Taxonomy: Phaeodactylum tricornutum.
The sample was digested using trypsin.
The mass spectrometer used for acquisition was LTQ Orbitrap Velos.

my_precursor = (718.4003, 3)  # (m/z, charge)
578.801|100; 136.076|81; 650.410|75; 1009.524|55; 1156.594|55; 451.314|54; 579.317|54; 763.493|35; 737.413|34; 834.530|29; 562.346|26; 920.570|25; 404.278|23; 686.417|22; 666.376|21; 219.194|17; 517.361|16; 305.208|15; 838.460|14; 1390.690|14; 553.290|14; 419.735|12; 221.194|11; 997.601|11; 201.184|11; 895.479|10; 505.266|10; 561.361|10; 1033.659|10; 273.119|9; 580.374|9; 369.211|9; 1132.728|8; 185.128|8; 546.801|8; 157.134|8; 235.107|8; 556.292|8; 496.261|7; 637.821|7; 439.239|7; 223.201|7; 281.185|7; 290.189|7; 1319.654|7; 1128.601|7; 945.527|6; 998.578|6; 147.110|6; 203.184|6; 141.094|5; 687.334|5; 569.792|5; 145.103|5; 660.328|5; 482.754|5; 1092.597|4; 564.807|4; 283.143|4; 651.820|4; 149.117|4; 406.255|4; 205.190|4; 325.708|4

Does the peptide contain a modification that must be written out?
Affirmative: an iTRAQ 8-plex tag on the N-terminus, oxidation on M2 and an iTRAQ 8-plex tag on K14.

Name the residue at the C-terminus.
Lysine (K).

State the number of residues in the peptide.
Number of residues: 14.

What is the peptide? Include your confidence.
[+304.2054]-TM[+15.9949]IATGNFYALAQK[+304.2054]
Reliability: 99%
Other candidates: none close

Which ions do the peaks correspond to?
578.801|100 ?; 136.076|81 immonium Y; 650.410|75 y3; 1009.524|55 b7; 1156.594|55 b8; 451.314|54 y1; 579.317|54 ?; 763.493|35 y4; 737.413|34 b4; 834.530|29 y5; 562.346|26 y2-NH3; 920.570|25 ?; 404.278|23 ?; 686.417|22 ?; 666.376|21 b3; 219.194|17 ?; 517.361|16 ?; 305.208|15 whole tag; 838.460|14 b5; 1390.690|14 b10; 553.290|14 b2; 419.735|12 ?; 221.194|11 ?; 997.601|11 y6; 201.184|11 ?; 895.479|10 b6; 505.266|10 ?; 561.361|10 y2-H2O; 1033.659|10 ?; 273.119|9 internal TGN; 580.374|9 ?; 369.211|9 ?; 1132.728|8 ?; 185.128|8 internal IA; 546.801|8 ?; 157.134|8 internal IA-CO; 235.107|8 internal YA; 556.292|8 ?; 496.261|7 ?; 637.821|7 ?; 439.239|7 ?; 223.201|7 ?; 281.185|7 ?; 290.189|7 y2²⁺; 1319.654|7 b9; 1128.601|7 a8; 945.527|6 b7-CH4SO; 998.578|6 ?; 147.110|6 ?; 203.184|6 ?; 141.094|5 ?; 687.334|5 ?; 569.792|5 ?; 145.103|5 ?; 660.328|5 ?; 482.754|5 ?; 1092.597|4 b8-CH4SO; 564.807|4 ?; 283.143|4 ?; 651.820|4 ?; 149.117|4 ?; 406.255|4 b1; 205.190|4 ?; 325.708|4 y3²⁺

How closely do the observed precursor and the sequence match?
Error in ppm: -1.0 (calculated m/z 718.4010).